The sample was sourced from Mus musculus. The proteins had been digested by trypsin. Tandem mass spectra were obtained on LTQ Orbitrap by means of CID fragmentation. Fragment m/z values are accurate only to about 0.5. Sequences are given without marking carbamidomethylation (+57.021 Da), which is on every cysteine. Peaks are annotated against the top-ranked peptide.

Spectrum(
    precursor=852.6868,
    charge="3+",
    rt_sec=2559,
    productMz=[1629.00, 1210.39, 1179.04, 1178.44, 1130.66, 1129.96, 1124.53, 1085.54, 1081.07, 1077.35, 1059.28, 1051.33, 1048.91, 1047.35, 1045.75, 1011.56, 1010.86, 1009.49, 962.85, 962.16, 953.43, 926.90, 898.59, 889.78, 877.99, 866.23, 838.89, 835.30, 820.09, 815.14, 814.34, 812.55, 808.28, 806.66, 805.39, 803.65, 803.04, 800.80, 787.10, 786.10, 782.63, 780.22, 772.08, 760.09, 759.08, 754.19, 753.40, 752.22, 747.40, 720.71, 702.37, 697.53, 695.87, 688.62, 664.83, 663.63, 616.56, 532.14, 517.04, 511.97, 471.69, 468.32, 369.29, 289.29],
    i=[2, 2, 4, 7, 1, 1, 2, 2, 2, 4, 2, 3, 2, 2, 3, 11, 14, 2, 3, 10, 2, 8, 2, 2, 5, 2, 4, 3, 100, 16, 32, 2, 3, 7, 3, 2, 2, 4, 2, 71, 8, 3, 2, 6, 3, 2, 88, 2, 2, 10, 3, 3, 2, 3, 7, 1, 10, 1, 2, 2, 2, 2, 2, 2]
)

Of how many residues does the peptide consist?
Number of residues: 24.

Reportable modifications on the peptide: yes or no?
Yes. Modification(s): phosphorylation on S5 and phosphorylation on S9.

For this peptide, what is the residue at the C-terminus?
Arginine, R.

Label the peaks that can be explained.
y7 = 805.39; y11^2+ = 616.56; y16^2+ = 898.59; y17^2+ = 926.90; y19^2+ = 1010.86; y22^2+ = 1178.44; y22^3+ = 786.10; b12 = 1210.39; b20^2+ = 1048.91; y12-H2O^2+ = 664.83; y17-H3PO4^2+ = 877.99; y20-H3PO4^2+ = 1045.75; y21-H3PO4^2+ = 1081.07; b16-H3PO4^2+ = 759.08; y22-H3PO4^3+ or y21^3+ = 753.40; y19-H3PO4^2+ or y18^2+ = 962.16; precursor-H3PO4^3+ = 820.09

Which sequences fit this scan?
ISPAS(+79.97)PAGS(+79.97)PNADFAAHEESLGDR, 0.98

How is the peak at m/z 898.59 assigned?
Ion y16^2+ is the peak at m/z 898.59: the last 16 residues (SPNADFAAHEESLGDR), charge 2+.

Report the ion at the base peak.
The peak at m/z 820.09 is the ion precursor-H3PO4^3+, which here means the whole peptide after loss of phosphoric acid.

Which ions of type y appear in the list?
y7, y11, y16, y17, y19 and y22.

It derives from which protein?
Endosome-associated-trafficking regulator 1 (Entr1, A2AIW0), residues 237 to 260.